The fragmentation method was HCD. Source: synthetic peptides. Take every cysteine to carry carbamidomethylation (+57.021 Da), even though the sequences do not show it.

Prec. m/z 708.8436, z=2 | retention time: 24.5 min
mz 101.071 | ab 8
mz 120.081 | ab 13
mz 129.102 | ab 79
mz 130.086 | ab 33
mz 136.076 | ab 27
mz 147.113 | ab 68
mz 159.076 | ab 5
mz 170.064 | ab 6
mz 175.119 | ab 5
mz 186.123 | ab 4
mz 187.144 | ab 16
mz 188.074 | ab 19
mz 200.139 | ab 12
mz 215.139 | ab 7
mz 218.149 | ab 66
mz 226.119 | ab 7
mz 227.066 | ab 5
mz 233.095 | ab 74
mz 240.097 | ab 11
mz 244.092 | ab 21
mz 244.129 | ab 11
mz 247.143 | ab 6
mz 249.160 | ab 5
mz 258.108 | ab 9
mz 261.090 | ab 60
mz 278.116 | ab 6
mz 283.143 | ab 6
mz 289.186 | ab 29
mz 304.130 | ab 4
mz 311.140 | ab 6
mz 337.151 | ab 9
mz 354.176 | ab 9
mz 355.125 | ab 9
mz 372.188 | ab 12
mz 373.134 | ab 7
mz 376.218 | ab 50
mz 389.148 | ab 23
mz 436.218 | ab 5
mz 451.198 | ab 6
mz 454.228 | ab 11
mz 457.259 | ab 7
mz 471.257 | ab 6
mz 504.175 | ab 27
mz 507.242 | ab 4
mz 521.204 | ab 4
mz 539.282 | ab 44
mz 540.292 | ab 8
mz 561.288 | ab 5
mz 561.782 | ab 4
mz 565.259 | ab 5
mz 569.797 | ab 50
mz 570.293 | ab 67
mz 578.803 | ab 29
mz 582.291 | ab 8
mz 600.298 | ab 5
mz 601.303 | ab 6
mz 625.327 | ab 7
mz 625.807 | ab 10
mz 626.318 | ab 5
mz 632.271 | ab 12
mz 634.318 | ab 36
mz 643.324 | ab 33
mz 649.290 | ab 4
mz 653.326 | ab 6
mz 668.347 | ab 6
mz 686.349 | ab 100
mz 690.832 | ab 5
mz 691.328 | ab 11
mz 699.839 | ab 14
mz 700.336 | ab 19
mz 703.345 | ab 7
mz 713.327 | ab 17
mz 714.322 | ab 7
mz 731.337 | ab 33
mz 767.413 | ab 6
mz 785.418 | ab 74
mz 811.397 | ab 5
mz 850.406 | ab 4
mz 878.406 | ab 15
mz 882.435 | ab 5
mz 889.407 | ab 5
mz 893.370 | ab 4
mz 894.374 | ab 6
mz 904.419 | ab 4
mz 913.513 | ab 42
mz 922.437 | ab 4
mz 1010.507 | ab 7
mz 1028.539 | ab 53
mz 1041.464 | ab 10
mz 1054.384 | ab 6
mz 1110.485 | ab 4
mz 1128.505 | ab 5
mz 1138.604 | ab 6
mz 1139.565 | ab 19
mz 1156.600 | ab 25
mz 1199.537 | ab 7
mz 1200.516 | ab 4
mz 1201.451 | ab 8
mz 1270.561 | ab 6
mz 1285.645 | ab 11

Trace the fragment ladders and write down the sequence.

Converting the precursor at m/z 708.8436 (2+) to neutral mass gives 1415.673 Da.

Here is the y series, read from the C-terminus and starting from water plus a proton (19.018):
y1 147.113: +128.095 = K
y2 218.149: +71.036 = A
y3 289.186: +71.037 = A
y4 376.218: +87.032 = S
y5 539.282: +163.064 = Y
y6 686.349: +147.067 = F
y7 785.418: +99.069 = V
y8 913.513: +128.095 = K
y9 1028.539: +115.026 = D
y10 1156.600: +128.061 = Q
y11 1285.645: +129.045 = E
Remaining mass between the last y ion and MH+: 131.03 = M

b ions, from the N-terminus, starting at a proton (1.007):
b2 261.090: +260.083 = perhaps E + M (order unknown)
b3 389.148: +128.058 = Q
b4 504.175: +115.027 = D
b5 632.271: +128.096 = K
b6 731.337: +99.066 = V
b7 878.406: +147.069 = F
b8 1041.464: +163.058 = Y
b9 1128.505: +87.041 = S
b10 1199.537: +71.032 = A
Delta (MH+ - H2O - last b): 199.13 = perhaps A + K (order unknown)

With a calculated mass of 1415.676 Da, MEQDKVFYSAAK is the matched peptide.

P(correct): 99%
Fragment ions: {"y1": 147.113, "y2": 218.149, "y3": 289.186, "y4": 376.218, "y5": 539.282, "y6": 686.349, "y7": 785.418, "y8": 913.513, "y8++": 457.259, "y9": 1028.539, "y10": 1156.600, "y10++": 578.803, "y11": 1285.645, "y11++": 643.324, "b2": 261.090, "b3": 389.148, "b4": 504.175, "b5": 632.271, "b6": 731.337, "b7": 878.406, "b8": 1041.464, "b9": 1128.505, "b10": 1199.537, "y1-H2O": 129.102, "y1-NH3": 130.086, "y2-H2O": 200.139, "y7-H2O": 767.413, "y10-NH3": 1139.565, "y10-H2O++": 569.797, "y10-NH3++": 570.293, "y11-H2O++": 634.318, "b6-H2O": 713.327, "b9-H2O": 1110.485, "a2": 233.095, "a6": 703.345, "a7": 850.406, "prec-H2O++": 699.839, "prec-NH3++": 700.336, "int. SA": 159.076, "int. EQ-H2O": 240.097, "int. QD": 244.092, "int. DK": 244.129, "int. VF": 247.143, "int. EQ": 258.108, "int. FY-CO": 283.143, "int. FY": 311.140, "int. EQD-H2O": 355.125, "int. QDK": 372.188, "int. EQD": 373.134, "int. QDKV": 471.257, "immonium Q": 101.071, "immonium F": 120.081, "immonium Y": 136.076}